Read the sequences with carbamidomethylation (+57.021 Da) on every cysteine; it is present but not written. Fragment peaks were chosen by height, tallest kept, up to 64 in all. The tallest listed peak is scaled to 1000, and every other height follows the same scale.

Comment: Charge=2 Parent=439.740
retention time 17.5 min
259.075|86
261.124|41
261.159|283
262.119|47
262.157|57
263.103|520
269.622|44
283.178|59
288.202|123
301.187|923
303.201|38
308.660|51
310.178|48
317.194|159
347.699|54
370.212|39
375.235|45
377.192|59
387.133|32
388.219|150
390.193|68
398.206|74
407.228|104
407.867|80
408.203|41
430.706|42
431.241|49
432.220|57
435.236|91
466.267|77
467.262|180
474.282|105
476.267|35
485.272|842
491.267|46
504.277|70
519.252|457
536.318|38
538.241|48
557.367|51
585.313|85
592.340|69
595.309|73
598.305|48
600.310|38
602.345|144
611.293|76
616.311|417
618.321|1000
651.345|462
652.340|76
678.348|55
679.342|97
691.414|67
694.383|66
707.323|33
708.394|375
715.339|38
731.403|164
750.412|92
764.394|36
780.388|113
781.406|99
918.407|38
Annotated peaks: y3 +AAR = 317.194 | y4 +D = 432.220 | y5 +S = 519.252 | y6 +V = 618.321 | y7 +L = 731.403 | b2 +FL = 261.159 | y6-H2O = 600.310
Sequence: FLVSDAAR
Certainty: 99%
Lower-ranked matches: none found
Formula: C39H63N11O12; Monoisotopic mass: 877.4658 Da; Share of listed intensity explained: 24%; Cleavages seen: 5 of 7; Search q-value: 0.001; Source protein: 2,3-dihydro-2,3-dihydroxybenzoate dehydrogenase (MXAN_3647, Q1D689); Precursor neutral mass: 877.465 Da

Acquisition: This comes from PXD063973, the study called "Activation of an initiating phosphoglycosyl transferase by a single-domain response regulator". Origin (species): Myxococcus xanthus DK 1622. Cleavage enzyme: trypsin. The fragmentation method was HCD, and the measurements were made on Orbitrap Exploris 480.